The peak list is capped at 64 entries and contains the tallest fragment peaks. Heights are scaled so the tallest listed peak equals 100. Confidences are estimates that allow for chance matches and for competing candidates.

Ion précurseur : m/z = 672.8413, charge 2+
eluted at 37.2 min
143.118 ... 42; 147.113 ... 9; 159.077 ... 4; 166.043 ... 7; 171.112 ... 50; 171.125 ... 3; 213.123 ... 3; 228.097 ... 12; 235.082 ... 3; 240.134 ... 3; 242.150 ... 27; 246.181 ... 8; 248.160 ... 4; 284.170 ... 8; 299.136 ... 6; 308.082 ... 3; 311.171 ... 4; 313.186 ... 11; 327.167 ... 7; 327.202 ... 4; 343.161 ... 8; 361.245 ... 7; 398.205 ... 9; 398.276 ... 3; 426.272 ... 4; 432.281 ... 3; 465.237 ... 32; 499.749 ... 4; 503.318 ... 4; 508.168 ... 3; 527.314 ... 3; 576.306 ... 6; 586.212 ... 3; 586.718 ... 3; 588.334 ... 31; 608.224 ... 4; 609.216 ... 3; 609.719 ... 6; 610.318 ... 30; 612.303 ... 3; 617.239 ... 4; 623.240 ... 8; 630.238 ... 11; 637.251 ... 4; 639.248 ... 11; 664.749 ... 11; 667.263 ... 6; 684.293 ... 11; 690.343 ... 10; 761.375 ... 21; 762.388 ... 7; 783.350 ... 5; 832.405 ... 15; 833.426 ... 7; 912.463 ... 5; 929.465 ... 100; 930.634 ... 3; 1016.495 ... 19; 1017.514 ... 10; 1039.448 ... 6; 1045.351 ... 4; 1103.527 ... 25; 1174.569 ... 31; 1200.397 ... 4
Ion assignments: {"a2": 143.118, "y1": 147.113, "AS internal": 159.077, "b2": 171.112, "PAA internal": 240.134, "b3": 242.150, "y2": 246.181, "b4-18": 311.171, "SPAA internal": 327.167, "ASSP internal": 343.161, "b5-18": 398.205, "y9^2": 465.237, "y10-18^2": 499.749, "y5": 576.306, "y6": 690.343, "y7": 761.375, "y8": 832.405, "y9": 929.465, "y10": 1016.495, "y11": 1103.527, "y12": 1174.569}
Interpretation: AVASSPAANNSEVK (99%)
Mods: none
Formula: C55H93N17O22
Calculated monoisotopic mass: 1343.6681 Da
Error: -0.0 ppm
Share of listed intensity explained: 60%
Bond coverage: 10 of 13
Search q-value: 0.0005
Protein match: Calmodulin regulated spectrin-associated protein family, member 3 (Camsap3, A0A8I6AHT4)
Stretches of unproven order: A1-V2, N10-E12

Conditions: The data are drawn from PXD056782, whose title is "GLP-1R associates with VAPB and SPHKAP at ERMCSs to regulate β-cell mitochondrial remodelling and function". Sample origin: Rattus norvegicus. Sample details: material: beta cell line (insulinoma cells); extract: anti-FLAG co-immunoprecipitate, on-bead tryptic digest. Protein digestion was performed with trypsin. Instrument: Q Exactive, HCD.